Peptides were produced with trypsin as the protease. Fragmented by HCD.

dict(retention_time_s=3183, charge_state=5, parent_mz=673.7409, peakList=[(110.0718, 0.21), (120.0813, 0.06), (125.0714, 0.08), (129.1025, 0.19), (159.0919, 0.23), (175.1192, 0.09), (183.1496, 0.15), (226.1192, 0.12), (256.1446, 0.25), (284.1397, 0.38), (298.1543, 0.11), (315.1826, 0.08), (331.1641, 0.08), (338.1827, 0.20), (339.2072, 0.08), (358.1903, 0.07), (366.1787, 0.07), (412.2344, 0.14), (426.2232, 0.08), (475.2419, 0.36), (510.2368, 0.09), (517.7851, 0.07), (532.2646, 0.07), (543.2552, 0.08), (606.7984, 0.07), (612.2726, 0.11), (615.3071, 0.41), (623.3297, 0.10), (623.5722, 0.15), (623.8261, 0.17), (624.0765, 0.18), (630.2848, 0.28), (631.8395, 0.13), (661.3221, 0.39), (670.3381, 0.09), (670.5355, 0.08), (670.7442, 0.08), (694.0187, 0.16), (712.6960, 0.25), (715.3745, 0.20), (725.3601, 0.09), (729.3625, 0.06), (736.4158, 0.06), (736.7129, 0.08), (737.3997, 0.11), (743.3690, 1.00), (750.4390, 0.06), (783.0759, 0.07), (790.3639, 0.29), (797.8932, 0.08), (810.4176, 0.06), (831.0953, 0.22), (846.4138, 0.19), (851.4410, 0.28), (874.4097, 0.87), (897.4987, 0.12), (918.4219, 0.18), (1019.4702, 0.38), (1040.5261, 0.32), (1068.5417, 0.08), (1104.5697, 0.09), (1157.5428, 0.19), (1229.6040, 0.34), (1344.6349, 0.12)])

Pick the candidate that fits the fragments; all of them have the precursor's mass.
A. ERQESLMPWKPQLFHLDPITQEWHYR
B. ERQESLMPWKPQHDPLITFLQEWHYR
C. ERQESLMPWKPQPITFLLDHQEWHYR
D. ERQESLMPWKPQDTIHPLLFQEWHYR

A, which is ERQESLMPWKPQLFHLDPITQEWHYR. For the b and y ions, the match counts are 27 for A, 17 for B, 17 for C and 17 for D.

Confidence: 99%
Annotation:
110.0718	immonium H
120.0813	immonium F
159.0919	immonium W
175.1192	y1
226.1192	int. PQ
256.1446	int. PW-CO
284.1397	int. PW
315.1826	int. WK
331.1641	y4++
338.1827	y2
366.1787	int. HLD
412.2344	int. PWK
475.2419	y3
510.2368	y7++
532.2646	y12+++
543.2552	b4
606.7984	y9-NH3++
612.2726	b5-H2O
615.3071	y9++
623.3297	int. PQLFH
630.2848	b5
661.3221	y4
670.3381	p-NH3^5
670.5355	p-NH3^5 iso1
694.0187	y16+++
712.6960	b17+++
715.3745	a6
725.3601	b6-H2O
729.3625	y11++
736.4158	int. PQLFHL
736.7129	y17+++
743.3690	b6
790.3639	y5
797.8932	y12++
831.0953	y19+++
846.4138	a7
874.4097	b7
918.4219	y6
1019.4702	y7
1040.5261	y16++
1068.5417	b17++
1104.5697	y17++
1157.5428	b9
1229.6040	y9
1344.6349	y10